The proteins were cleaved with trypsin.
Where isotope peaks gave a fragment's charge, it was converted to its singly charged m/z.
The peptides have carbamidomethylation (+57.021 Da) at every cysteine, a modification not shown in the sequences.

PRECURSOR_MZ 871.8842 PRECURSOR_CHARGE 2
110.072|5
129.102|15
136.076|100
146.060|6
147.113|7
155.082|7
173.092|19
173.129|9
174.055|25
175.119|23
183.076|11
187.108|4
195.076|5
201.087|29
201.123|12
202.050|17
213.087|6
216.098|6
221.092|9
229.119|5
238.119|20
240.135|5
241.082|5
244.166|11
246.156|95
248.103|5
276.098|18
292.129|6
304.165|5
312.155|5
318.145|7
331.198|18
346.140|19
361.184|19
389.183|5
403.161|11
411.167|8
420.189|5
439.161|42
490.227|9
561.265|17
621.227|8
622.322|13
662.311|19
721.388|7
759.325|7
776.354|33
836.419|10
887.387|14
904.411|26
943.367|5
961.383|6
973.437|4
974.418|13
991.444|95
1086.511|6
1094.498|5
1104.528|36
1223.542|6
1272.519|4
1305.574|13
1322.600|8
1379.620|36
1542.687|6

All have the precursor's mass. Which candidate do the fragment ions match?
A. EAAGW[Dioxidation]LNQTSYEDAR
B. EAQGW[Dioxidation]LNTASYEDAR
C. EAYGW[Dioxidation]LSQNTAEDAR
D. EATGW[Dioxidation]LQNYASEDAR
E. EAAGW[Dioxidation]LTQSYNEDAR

(C)

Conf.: 90%
Peak labels: immonium Y (136.076); a2 (173.092); internal LS-CO (173.129); y1 (175.119); b2-H2O (183.076); b2 (201.087); internal LS (201.123); internal SQ (216.098); internal YG (221.092); y2 (246.156); internal GW[Dioxidation]-CO (248.103); internal GW[Dioxidation] (276.098); internal AYG (292.129); b3-H2O (346.140); y3 (361.184); internal GW[Dioxidation]L (389.183); b4-H2O (403.161); internal YGW[Dioxidation] (439.161); y4 (490.227); y5 (561.265); b5-H2O (621.227); y6 (662.311); y7-NH3 (759.325); y7 (776.354); y8-NH3 (887.387); y8 (904.411); y9-H2O (973.437); y9-NH3 (974.418); y9 (991.444); y10-H2O (1086.511); y10 (1104.528); y11-NH3 (1305.574); y11 (1322.600); y12 (1379.620); y13 (1542.687)